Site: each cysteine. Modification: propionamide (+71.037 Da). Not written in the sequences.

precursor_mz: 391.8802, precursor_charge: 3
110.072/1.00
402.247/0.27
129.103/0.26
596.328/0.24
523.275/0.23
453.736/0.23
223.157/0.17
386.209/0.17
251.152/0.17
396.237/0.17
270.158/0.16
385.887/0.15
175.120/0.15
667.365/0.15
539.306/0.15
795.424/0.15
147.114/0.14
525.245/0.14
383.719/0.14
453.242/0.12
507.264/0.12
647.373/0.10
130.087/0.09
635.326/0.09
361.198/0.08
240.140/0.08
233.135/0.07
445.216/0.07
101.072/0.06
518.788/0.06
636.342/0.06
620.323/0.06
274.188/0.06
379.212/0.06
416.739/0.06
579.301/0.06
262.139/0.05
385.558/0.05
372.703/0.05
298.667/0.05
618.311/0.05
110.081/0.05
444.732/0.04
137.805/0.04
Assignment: HLQQAGHQVR
Posterior probability: 99%
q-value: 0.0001; Source protein: Cobalt-precorrin 5A acetaldehyde-lyase (SAMN02745219_00951, A0A1M6DK56); Measured neutral mass: 1172.619 Da; Order not fixed by the main ion series: none
Labelled peaks: immonium H 110.072 | y3 402.247 | y5 596.328 | y8-NH3++ 453.736 | a2 223.157 | precursor-NH3+++ 386.209 | b2 251.152 | y4++ 270.158 | y1 175.120 | y6 667.365 | y4 539.306 | y7 795.424 | b4 507.264 | b6 635.326 | b3-H2O 361.198 | immonium Q 101.072 | y9++ 518.788 | y2 274.188 | b3 379.212 | y5-NH3 579.301 | y5++ 298.667

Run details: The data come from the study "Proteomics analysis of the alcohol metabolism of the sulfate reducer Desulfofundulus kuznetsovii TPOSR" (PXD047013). Sample origin: Desulfofundulus sp. TPOSR. Sample conditions: strain: TPOSR (DSM 110707); genome: GCF_011393055.1; material: cells; treatment: lactate (20 mM) as electron donor; time: mid-exponential phase. Cleaved with trypsin. Which instrument and fragmentation? Orbitrap Exploris 480 and HCD.